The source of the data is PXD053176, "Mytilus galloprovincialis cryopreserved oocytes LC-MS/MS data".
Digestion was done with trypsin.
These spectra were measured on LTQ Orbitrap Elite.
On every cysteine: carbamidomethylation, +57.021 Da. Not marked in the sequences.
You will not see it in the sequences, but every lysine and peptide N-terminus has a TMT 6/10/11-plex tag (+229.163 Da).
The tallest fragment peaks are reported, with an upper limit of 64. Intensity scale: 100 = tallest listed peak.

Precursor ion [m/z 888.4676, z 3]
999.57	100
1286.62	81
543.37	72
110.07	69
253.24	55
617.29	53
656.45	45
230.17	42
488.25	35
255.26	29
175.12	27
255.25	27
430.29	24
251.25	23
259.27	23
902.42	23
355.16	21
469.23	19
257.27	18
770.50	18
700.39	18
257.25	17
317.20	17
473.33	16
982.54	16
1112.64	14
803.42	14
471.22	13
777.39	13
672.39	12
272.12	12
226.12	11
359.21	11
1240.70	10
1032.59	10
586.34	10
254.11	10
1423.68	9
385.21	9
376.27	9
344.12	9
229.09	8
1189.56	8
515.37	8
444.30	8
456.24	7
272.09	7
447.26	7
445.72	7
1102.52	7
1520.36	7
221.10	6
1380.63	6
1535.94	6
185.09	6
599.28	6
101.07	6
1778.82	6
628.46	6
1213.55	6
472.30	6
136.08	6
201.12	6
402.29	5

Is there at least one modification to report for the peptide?
No, nothing to report.

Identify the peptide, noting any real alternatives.
SLLINNDIQHPSSIAVDEPTDR
How sure: 99%

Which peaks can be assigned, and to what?
immonium Q at 101.07 | immonium H at 110.07 | y1 at 175.12 | PS internal at 185.09 | SI internal at 201.12 | NN internal at 229.09 | tag ion at 230.17 | PSS-H2O internal at 254.11 | PSS internal at 272.12 | b1 at 317.20 | NND internal at 344.12 | PSSI internal at 385.21 | a2 at 402.29 | b2 at 430.29 | PSSIA internal at 456.24 | y4-NH3 at 471.22 | y4 at 488.25 | a3 at 515.37 | b3 at 543.37 | y5-H2O at 599.28 | y5 at 617.29 | a4 at 628.46 | b4 at 656.45 | b5 at 770.50 | y8 at 902.42 | b7-NH3 at 982.54 | b7 at 999.57 | b8 at 1112.64 | y11 at 1189.56 | b9 at 1240.70 | y12 at 1286.62 | y13 at 1423.68